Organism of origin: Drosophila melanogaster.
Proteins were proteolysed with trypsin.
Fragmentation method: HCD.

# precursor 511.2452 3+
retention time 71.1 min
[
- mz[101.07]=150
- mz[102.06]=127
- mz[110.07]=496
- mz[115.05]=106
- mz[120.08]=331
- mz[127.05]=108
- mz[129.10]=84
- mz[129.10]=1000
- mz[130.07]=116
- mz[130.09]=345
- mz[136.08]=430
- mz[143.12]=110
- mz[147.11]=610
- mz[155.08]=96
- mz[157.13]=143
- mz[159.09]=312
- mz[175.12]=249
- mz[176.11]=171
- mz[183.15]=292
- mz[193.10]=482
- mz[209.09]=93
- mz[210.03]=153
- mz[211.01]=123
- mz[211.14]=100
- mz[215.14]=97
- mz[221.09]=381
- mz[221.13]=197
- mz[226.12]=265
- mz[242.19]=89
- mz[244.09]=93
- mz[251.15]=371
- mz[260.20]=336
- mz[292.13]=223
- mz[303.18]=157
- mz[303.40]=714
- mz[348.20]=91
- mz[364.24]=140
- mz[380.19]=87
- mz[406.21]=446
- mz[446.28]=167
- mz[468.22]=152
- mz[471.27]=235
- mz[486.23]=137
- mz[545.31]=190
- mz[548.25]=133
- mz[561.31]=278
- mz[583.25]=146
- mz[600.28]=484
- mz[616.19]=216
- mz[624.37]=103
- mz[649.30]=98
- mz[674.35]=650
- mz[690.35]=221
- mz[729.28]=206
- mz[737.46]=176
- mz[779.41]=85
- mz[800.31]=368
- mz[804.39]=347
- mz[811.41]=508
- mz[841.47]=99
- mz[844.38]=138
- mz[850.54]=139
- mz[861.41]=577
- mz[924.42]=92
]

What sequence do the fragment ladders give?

The precursor at m/z 511.2452 with charge 3+ has a neutral mass of 1530.714 Da.

Start at 19.018 (water plus a proton) and follow the y series from the C-terminus:
y1 147.11: +128.09 = K
y2 260.20: +113.09 = L/I
y3 446.28: +186.08 = W
y4 561.31: +115.03 = D
y5 690.35: +129.04 = E
y6 804.39: +114.04 = N
y7 861.41: +57.02 = G
Final y -> MH+: 670.31 = residues not identified by this step

The b series goes from the N-terminus, and its starting value is a proton (1.007):
b? 115.05: +114.04 = possibly N, or G + G
b? 486.23: +371.18 = residues not identified by this step
b? 600.28: +114.05 = N

From b 600.28, y 861.41 and the neutral mass: 71.04 = A

Combined: <gap 114.04><gap 371.18>NAGNEDWLK. These steps give only the mass of each gap. Leu and Ile weigh the same, so both are written L.

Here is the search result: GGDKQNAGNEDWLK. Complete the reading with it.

114.04: GG, 114.043 by calculation
371.18: DKQ, 371.180 by calculation
Its calculated mass is 1530.706 Da, and the precursor gives 1530.714.

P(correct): 99%
Fragment assignments:
ion	m/z
imm(Q)	101.07
imm(E)	102.06
b2	115.05
y1-H2O	129.10
y1-NH3	130.09
y1	147.11
imm(W)	159.09
y2-H2O	242.19
y2	260.20
b6-NH3++	292.13
y3	446.28
b5-H2O	468.22
b5	486.23
y4	561.31
b6-NH3	583.25
b6	600.28
y5	690.35
y6	804.39
y7-NH3	844.38
y7	861.41